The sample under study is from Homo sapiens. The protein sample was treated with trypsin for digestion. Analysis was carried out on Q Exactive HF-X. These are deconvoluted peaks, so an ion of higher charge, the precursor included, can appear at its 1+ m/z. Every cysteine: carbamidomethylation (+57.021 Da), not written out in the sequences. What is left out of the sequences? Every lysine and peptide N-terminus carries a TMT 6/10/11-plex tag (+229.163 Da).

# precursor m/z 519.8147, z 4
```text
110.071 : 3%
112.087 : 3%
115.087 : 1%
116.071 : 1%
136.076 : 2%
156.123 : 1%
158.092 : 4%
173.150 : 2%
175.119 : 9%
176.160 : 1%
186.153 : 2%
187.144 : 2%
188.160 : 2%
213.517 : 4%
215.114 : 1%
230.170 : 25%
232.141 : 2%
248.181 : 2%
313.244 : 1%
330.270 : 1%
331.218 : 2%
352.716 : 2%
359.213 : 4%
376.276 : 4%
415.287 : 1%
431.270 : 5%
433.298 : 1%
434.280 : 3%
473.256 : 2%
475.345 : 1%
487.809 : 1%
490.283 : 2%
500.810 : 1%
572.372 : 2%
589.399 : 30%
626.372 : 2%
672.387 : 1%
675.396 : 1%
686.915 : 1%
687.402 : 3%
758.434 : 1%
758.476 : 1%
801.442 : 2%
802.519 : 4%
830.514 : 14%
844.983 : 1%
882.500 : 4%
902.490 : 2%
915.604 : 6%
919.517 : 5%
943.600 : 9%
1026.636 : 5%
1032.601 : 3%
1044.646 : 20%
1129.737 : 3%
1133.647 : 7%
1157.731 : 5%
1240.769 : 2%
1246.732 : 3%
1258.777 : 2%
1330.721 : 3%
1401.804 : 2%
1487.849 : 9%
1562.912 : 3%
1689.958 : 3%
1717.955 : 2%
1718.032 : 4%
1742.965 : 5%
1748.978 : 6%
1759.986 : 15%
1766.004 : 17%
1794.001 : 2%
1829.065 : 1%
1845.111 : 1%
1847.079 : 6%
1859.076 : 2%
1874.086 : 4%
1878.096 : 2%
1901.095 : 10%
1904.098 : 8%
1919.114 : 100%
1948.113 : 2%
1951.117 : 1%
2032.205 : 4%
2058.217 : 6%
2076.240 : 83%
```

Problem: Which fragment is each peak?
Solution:
175.12  y1 +R
232.14  y2 +G
589.40  y3 +K
352.72  y4^2 +D
919.52  y6 +TN
1032.60  y7 +I
1133.65  y8 +T
1246.73  y9 +I
1718.03  y11 +NK
359.21  b1 +E
473.26  b2 +N
830.51  b3 +K
943.60  b4 +I
1044.65  b5 +T
1157.73  b6 +I
1258.78  b7 +T
686.92  b8^2 +N
1487.85  b9 +D
1845.11  b10 +K
158.09  y1-NH3
215.11  y2-NH3
572.37  y3-NH3
687.40  y4-NH3
801.44  y5-NH3
902.49  y6-NH3
1026.64  b5-H2O
1240.77  b7-H2O
331.22  a1
802.52  a3
915.60  a4
1129.74  a6
2076.24  precursor
112.09  immonium R-NH3
230.17  cleaved tag

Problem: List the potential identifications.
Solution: ENKITITNDKGR (very high)

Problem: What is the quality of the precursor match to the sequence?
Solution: The expected m/z is 519.8150, making the error -0.5 ppm.

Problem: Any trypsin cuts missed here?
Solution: 2, after K3 and K10.